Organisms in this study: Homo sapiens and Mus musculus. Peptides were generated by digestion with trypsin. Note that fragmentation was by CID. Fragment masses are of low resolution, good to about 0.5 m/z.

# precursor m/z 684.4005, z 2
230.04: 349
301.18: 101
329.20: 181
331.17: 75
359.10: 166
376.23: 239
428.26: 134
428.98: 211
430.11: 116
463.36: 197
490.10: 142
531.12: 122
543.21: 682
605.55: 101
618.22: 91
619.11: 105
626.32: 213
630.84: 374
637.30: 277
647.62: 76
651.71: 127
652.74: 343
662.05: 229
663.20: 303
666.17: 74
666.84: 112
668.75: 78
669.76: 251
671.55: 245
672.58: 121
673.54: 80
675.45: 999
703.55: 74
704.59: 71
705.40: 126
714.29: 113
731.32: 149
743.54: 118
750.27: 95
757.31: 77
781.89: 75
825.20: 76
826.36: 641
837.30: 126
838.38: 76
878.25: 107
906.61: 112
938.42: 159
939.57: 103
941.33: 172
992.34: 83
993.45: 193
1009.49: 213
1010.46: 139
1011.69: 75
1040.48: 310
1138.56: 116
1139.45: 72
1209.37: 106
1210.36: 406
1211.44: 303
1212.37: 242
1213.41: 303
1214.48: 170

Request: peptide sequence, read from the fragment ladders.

For precursor m/z 684.4005 and charge 2+: neutral mass 1366.786 Da.

Stepping through the y ions from the C-terminus, beginning from water plus a proton (19.018):
y1 376.23: +357.21 = K(+229.16)
y2 490.10: +113.87 = N
y3 637.30: +147.20 = F
y4 750.27: +112.97 = L/I
y5 837.30: +87.03 = S
y6 938.42: +101.12 = T
y7 1009.49: +71.07 = A
Gap between the last y ion and the whole peptide (MH+): 358.30 = E with the terminal +229.16

Series: b; read from: N-terminus; start: a proton (1.007):
b1 359.10: +358.09 = E with the terminal +229.16
b3 531.12: +172.02 = a gap, perhaps A + T, or D + G
b4 618.22: +87.10 = S
b5 731.32: +113.10 = L/I
b6 878.25: +146.93 = F
b7 992.34: +114.09 = N
Step from the final b ion to the whole peptide (MH+ - H2O): 357.44 = K(+229.16)

Matched to (tmt)-EATSLFNK(tmt), 1366.786 Da calc. Caveat: nothing in these steps tells L from I.

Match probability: 99%
Ion assignments: 675.45 prec-H2O++, 637.30 y3, 376.23 y1, 1009.49 y7, 359.10 b1, 938.42 y6, 731.32 b5, 490.10 y2, 1010.46 y7 iso1, 837.30 y5, 531.12 b3, 878.25 b6, 939.57 y6 iso1, 750.27 y4, 618.22 b4, 992.34 b7, 838.38 y5 iso1, 331.17 a1, 703.55 a5